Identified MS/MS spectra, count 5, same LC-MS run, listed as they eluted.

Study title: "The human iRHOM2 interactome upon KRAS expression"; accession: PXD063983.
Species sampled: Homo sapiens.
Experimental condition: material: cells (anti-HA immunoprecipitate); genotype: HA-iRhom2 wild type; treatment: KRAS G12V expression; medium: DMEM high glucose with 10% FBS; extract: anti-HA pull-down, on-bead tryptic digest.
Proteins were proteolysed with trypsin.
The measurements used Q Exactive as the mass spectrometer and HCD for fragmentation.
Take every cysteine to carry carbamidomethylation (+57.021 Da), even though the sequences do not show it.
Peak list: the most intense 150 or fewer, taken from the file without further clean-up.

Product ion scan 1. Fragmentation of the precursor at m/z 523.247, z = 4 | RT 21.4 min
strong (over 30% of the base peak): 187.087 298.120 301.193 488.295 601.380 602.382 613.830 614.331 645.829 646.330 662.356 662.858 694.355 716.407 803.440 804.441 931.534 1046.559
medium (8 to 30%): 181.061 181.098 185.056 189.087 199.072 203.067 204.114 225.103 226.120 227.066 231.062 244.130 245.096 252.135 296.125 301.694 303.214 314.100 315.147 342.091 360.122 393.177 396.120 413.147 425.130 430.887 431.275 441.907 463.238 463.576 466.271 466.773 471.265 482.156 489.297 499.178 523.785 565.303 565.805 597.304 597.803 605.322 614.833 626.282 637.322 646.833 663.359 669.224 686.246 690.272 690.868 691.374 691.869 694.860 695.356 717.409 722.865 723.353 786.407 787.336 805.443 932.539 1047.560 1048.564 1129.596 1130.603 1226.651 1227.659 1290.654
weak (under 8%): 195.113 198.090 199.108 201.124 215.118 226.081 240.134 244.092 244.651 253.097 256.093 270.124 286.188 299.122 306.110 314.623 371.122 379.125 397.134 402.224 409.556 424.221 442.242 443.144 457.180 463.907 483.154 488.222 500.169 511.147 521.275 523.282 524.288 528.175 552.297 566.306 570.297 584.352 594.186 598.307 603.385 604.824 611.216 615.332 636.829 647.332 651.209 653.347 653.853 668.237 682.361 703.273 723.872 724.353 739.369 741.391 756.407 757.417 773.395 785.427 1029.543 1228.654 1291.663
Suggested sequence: WQDDTGPPM(+15.99)DKSDLGQKR - near certain, 99%
Elemental formula: C87H136N26O32S
Taxon: Homo sapiens
Explained peaks:
m/z 185.056: internal SD-H2O
m/z 195.113: internal PP
m/z 203.067: internal SD
m/z 231.062: internal DD
m/z 244.092: internal QD
m/z 244.130: internal DK
m/z 244.651: y4^2
m/z 245.096: internal PM(+15.99)
m/z 252.135: internal GPP
m/z 286.188: y2-NH3
m/z 298.120: b2-NH3
m/z 299.122: b2-NH3 13C
m/z 301.193: y5^2
m/z 301.694: y5^2 13C
m/z 303.214: y2
m/z 315.147: b2
m/z 360.122: internal PM(+15.99)D
m/z 402.224: y7^2
m/z 413.147: b3-NH3
m/z 430.887: y11^3
m/z 431.275: y3
m/z 457.180: internal PPM(+15.99)D
m/z 463.238: y12^3
m/z 463.576: y12^3 13C
m/z 463.907: y12^3 13C2
m/z 466.271: y8^2
m/z 466.773: y8^2 13C
m/z 471.265: y4-NH3
m/z 488.222: internal PM(+15.99)DK
m/z 488.295: y4
m/z 489.297: y4 13C
m/z 528.175: b4-NH3
m/z 565.303: y10-CH4SO^2
m/z 565.805: y10-CH4SO^2 13C
m/z 566.306: y10-CH4SO^2 13C2
m/z 584.352: y5-NH3
m/z 597.304: y10^2
m/z 597.803: y10^2 13C
m/z 598.307: y10^2 13C2
m/z 601.380: y5
m/z 602.382: y5 13C
m/z 603.385: y5 13C2
m/z 613.830: y11-CH4SO^2
m/z 614.331: y11-CH4SO^2 13C
m/z 614.833: y11-CH4SO^2 13C2
m/z 615.332: y11-CH4SO^2 13C3
m/z 636.829: y11-H2O^2
m/z 637.322: y11-NH3^2
m/z 645.829: y11^2
m/z 646.330: y11^2 13C
m/z 646.833: y11^2 13C2
m/z 647.332: y11^2 13C3
m/z 662.356: y12-CH4SO^2
m/z 662.858: y12-CH4SO^2 13C
m/z 663.359: y12-CH4SO^2 13C2
m/z 686.246: b6-NH3
m/z 690.868: y13-CH4SO^2
m/z 691.374: y13-CH4SO^2 13C
m/z 691.869: y13-CH4SO^2 13C2
m/z 694.355: y12^2
m/z 694.860: y12^2 13C
m/z 695.356: y12^2 13C2
m/z 703.273: b6
m/z 716.407: y6
m/z 717.409: y6 13C
m/z 722.865: y13^2
m/z 741.391: y14-CH4SO^2
m/z 773.395: y14^2
m/z 785.427: y7-H2O
m/z 786.407: y7-NH3
m/z 803.440: y7
m/z 804.441: y7 13C
m/z 805.443: y7 13C2
m/z 931.534: y8
m/z 932.539: y8 13C
m/z 1029.543: y9-NH3
m/z 1046.559: y9
m/z 1047.560: y9 13C
m/z 1048.564: y9 13C2
m/z 1129.596: y10-CH4SO
m/z 1130.603: y10-CH4SO 13C
m/z 1226.651: y11-CH4SO
m/z 1227.659: y11-CH4SO 13C
m/z 1228.654: y11-CH4SO 13C2
m/z 1290.654: y11
m/z 1291.663: y11 13C

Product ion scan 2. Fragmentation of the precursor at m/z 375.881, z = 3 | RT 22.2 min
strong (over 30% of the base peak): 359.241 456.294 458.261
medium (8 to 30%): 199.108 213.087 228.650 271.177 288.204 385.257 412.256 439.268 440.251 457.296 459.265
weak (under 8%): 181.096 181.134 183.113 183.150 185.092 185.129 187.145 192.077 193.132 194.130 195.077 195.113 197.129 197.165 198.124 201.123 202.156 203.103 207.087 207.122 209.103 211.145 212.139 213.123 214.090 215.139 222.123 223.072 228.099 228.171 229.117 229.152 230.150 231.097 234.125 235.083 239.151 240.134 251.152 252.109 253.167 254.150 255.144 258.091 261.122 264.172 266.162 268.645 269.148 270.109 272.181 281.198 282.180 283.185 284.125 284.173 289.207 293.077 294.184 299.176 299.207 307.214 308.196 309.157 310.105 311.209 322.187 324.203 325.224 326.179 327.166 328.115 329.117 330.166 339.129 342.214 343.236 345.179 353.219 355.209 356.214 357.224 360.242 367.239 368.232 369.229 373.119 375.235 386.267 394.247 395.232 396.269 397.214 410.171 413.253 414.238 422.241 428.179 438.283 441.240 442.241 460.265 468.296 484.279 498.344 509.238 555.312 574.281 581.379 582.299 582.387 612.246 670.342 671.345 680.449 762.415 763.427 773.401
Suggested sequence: KTLDPDPAIR - near certain, 99%
Elemental formula: C49H84N14O16
Taxon: Homo sapiens
Explained peaks:
m/z 185.092: internal DP-CO
m/z 185.129: internal AI
m/z 187.145: internal TL-CO
m/z 197.129: internal TL-H2O
m/z 201.123: internal LD-CO
m/z 202.156: a2
m/z 212.139: b2-H2O
m/z 213.087: internal DP
m/z 213.123: b2-NH3
m/z 214.090: internal DP 13C
m/z 215.139: internal TL
m/z 228.650: y4^2
m/z 229.117: internal LD
m/z 229.152: y4^2 13C
m/z 230.150: b2
m/z 271.177: y2-NH3
m/z 272.181: y2-NH3 13C
m/z 282.180: internal PAI
m/z 283.185: internal PAI 13C
m/z 284.125: internal DPA
m/z 288.204: y2
m/z 289.207: y2 13C
m/z 325.224: b3-H2O
m/z 326.179: y6-NH3^2
m/z 328.115: internal DPD
m/z 329.117: internal DPD 13C
m/z 330.166: internal TLD
m/z 342.214: y3-NH3
m/z 343.236: b3
m/z 359.241: y3
m/z 360.242: y3 13C
m/z 438.283: y4-H2O
m/z 439.268: y4-NH3
m/z 440.251: b4-H2O
m/z 441.240: b4-NH3
m/z 442.241: b4-NH3 13C
m/z 456.294: y4
m/z 457.296: y4 13C
m/z 458.261: b4
m/z 459.265: b4 13C
m/z 460.265: b4 13C2
m/z 555.312: b5
m/z 670.342: b6
m/z 671.345: b6 13C

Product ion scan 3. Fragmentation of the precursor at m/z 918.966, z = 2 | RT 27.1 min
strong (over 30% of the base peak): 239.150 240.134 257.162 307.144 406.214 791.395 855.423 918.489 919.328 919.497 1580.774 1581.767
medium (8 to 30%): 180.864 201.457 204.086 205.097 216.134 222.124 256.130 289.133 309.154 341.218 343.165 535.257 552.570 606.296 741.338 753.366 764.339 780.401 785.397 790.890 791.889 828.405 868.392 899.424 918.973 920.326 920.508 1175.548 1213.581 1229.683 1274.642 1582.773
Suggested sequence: KQPTGLSKEDFAEVCK - very likely, 90%
Elemental formula: C79H129N21O27S
Taxon: Homo sapiens
Explained peaks:
m/z 216.134: internal SK
m/z 239.150: b2-H2O
m/z 240.134: b2-NH3
m/z 256.130: internal PTG
m/z 257.162: b2
m/z 289.133: y2-H2O
m/z 307.144: y2
m/z 406.214: y3
m/z 535.257: y4
m/z 606.296: y5
m/z 753.366: y6
m/z 790.890: y14^2
m/z 791.395: y14^2 13C
m/z 868.392: y7
m/z 918.973: precursor^2
m/z 1580.774: y14
m/z 1581.767: y14 13C
m/z 1582.773: y14 13C2

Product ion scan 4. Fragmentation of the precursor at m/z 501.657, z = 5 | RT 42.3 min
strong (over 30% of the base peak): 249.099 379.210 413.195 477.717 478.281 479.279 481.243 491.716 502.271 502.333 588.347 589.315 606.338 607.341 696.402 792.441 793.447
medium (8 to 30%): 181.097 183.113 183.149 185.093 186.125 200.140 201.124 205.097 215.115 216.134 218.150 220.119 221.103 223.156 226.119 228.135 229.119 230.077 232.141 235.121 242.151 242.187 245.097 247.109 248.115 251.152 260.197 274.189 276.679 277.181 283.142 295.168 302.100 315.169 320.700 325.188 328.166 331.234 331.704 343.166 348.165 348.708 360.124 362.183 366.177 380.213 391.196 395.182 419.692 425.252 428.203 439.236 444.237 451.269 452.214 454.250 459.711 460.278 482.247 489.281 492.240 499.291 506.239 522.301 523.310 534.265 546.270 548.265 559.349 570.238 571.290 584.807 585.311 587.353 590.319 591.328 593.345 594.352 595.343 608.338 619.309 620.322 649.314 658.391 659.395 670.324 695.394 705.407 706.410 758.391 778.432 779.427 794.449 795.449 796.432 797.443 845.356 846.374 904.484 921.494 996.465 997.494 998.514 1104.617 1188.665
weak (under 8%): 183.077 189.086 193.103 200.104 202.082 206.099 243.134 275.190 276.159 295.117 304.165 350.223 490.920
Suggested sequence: FQHPSTM(+15.99)HILQPM(+15.99)DIHVELAK - near certain, 99%
Elemental formula: C111H174N30O32S2
Taxon: Homo sapiens
Explained peaks:
m/z 200.140: y2-H2O
m/z 201.124: y2-NH3
m/z 218.150: y2
m/z 331.234: y3
m/z 348.708: y6^2
m/z 395.182: b3-H2O
m/z 413.195: b3
m/z 454.250: y8-NH3^2
m/z 460.278: y4
m/z 491.716: b8^2
m/z 492.240: b4-H2O
m/z 548.265: b9^2
m/z 559.349: y5
m/z 584.807: y10^2
m/z 585.311: y10^2 13C
m/z 649.314: b16^3
m/z 696.402: y6
m/z 845.356: b7
Another precursor seems to contribute: PSKGPLQSVQVFGR [z=3] - b2 185.093, y2 232.141, y3 379.210, y4 478.281, y5 606.338, y6 705.407, y7 792.441

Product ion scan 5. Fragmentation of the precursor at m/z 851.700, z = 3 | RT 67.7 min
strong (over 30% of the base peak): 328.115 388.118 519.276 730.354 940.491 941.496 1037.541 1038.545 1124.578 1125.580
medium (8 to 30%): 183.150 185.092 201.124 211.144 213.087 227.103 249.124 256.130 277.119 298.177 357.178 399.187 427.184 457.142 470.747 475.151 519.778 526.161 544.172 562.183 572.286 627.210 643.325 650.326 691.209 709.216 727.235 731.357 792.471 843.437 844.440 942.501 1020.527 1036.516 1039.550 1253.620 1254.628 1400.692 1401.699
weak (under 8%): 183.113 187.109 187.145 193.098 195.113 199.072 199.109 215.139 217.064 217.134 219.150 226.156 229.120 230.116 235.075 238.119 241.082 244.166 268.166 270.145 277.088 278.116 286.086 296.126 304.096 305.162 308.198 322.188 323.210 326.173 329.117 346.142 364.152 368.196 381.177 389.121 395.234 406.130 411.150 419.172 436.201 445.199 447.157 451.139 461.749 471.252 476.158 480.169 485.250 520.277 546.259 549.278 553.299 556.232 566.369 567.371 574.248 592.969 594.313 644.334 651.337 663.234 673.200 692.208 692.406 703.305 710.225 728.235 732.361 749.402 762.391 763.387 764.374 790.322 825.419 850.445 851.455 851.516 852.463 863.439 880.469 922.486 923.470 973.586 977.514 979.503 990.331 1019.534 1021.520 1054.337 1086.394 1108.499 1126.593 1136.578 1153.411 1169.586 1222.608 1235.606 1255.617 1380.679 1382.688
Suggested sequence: EEM(+15.99)SSM(+15.99)PDDVFESPPLSASYFR - near certain, 99%
Elemental formula: C110H161N25O41S2
Taxon: Homo sapiens
Explained peaks:
m/z 183.113: internal LS-H2O
m/z 183.150: internal PL-CO
m/z 185.092: internal SP
m/z 195.113: internal PP
m/z 201.124: internal LS
m/z 211.144: internal PL
m/z 213.087: internal PD
m/z 217.064: internal M(+15.99)S-H2O
m/z 235.075: internal M(+15.99)S
m/z 241.082: b2-H2O
m/z 249.124: internal FE-CO
m/z 277.088: internal EM(+15.99)
m/z 277.119: internal FE
m/z 298.177: internal PLS
m/z 305.162: y2-NH3
m/z 308.198: internal PPL
m/z 322.188: y2
m/z 328.115: internal PDD
m/z 329.117: internal PDD 13C
m/z 346.142: internal FES-H2O
m/z 364.152: internal FES
m/z 388.118: b3-H2O
m/z 389.121: b3-H2O 13C
m/z 406.130: b3
m/z 427.184: internal PDDV
m/z 447.157: internal SM(+15.99)PD
m/z 461.749: y8-H2O^2
m/z 470.747: y8^2
m/z 471.252: y8^2 13C
m/z 475.151: b4-H2O
m/z 476.158: b4-H2O 13C
m/z 485.250: y3
m/z 519.276: y9^2
m/z 519.778: y9^2 13C
m/z 520.277: y9^2 13C2
m/z 553.299: internal PPLSAS
m/z 562.183: b5-H2O
m/z 572.286: y4
m/z 574.248: internal PDDVF
m/z 643.325: y5
m/z 644.334: y5 13C
m/z 663.234: b6-CH4SO
m/z 709.216: b6-H2O
m/z 710.225: b6-H2O 13C
m/z 727.235: b6
m/z 728.235: b6 13C
m/z 730.354: y6
m/z 731.357: y6 13C
m/z 732.361: y6 13C2
m/z 825.419: y7-H2O
m/z 843.437: y7
m/z 844.440: y7 13C
m/z 922.486: y8-H2O
m/z 923.470: y8-NH3
m/z 940.491: y8
m/z 941.496: y8 13C
m/z 942.501: y8 13C2
m/z 1019.534: y9-H2O
m/z 1020.527: y9-NH3
m/z 1037.541: y9
m/z 1038.545: y9 13C
m/z 1039.550: y9 13C2
m/z 1054.337: b9
m/z 1124.578: y10
m/z 1125.580: y10 13C
m/z 1126.593: y10 13C2
m/z 1153.411: b10
m/z 1235.606: y11-H2O
m/z 1253.620: y11
m/z 1254.628: y11 13C
m/z 1382.688: y12-H2O
m/z 1400.692: y12
m/z 1401.699: y12 13C